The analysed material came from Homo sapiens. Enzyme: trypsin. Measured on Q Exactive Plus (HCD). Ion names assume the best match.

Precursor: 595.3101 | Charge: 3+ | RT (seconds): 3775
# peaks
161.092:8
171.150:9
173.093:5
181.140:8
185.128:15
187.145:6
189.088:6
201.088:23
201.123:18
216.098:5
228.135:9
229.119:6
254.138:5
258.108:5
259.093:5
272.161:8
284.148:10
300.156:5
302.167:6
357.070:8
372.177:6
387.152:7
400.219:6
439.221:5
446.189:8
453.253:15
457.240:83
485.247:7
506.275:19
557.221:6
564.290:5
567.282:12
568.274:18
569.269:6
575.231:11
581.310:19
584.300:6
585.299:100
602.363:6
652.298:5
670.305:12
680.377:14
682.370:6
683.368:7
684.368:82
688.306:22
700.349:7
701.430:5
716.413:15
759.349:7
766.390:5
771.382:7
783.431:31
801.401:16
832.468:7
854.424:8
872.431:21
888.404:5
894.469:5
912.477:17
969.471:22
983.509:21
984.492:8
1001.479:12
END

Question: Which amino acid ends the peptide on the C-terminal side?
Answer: Residue: arginine (R).

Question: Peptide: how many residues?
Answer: It has 16 residues.

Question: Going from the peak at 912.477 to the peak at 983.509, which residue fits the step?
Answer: With a residue mass of 71.037, alanine (A) matches the gap of 71.032.

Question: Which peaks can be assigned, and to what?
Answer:
161.092 a2
173.093 internal-AE-28
185.128 y1
189.088 b2
201.088 internal-AE
201.123 internal-EV-28
216.098 internal-SQ
228.135 internal-VQ
229.119 internal-EV
258.108 internal-QE
259.093 internal-EE
272.161 y2
284.148 y5-18(2+)
300.156 internal-AEV
372.177 internal-EEL
387.152 internal-QEE
400.219 y3
446.189 b4
457.240 y4
557.221 b5-18
567.282 y5-18
568.274 y5-17
575.231 b5
585.299 y5
670.305 b6-18
684.368 y6
783.431 y7
801.401 b7
854.424 b8-18
872.431 b8
894.469 y8-18
912.477 y8
983.509 y9
1001.479 b9

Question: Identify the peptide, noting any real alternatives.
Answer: TSQEELLAEVVQGQSR[Label:13C(6)15N(4)]
Estimated probability: 99%

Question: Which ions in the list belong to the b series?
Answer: b2, b4, b5, b7, b8 and b9.

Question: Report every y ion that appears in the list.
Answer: y1, y2, y3, y4, y5, y6, y7, y8 and y9.

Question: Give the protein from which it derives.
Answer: Zinc finger CCCH domain-containing protein 14 (ZC3H14, Q6PJT7), residues 389 to 404.